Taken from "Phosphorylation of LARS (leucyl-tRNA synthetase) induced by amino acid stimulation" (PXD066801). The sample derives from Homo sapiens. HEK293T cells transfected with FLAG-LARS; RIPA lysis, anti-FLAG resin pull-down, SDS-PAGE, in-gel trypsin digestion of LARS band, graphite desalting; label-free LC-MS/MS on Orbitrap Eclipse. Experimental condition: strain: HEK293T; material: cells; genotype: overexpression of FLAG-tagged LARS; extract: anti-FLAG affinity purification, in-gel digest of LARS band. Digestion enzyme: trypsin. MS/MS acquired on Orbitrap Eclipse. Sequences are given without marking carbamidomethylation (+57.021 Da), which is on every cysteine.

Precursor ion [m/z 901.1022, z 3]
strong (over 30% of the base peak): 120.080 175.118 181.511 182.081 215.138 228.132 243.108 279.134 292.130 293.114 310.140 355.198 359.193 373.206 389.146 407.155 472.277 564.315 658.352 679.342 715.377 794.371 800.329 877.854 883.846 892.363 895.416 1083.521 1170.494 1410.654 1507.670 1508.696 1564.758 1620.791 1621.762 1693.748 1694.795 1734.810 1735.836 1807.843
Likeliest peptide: ITSAVWGPLGECIIAGHESGELNQY, 0.90
Elemental formula: C119H181N31O39S; Calculated mass: 2700.2854 Da; Error: -0.2 ppm; Matched intensity: 38%; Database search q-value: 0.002; Cleavage: one end was not made by the enzyme; Order not fixed by the main ion series: I1-T2, S3-A4, P8-N23
Identified fragments: y1 (182.081), b2 (215.138), y2-H2O (292.130), y2-NH3 (293.114), y2 (310.140), b4-H2O (355.198), internal-TSAV (359.193), b4 (373.206), y3-NH3 (407.155), b5 (472.277), b6 (658.352), b7 (715.377), p-NH3+++ (895.416)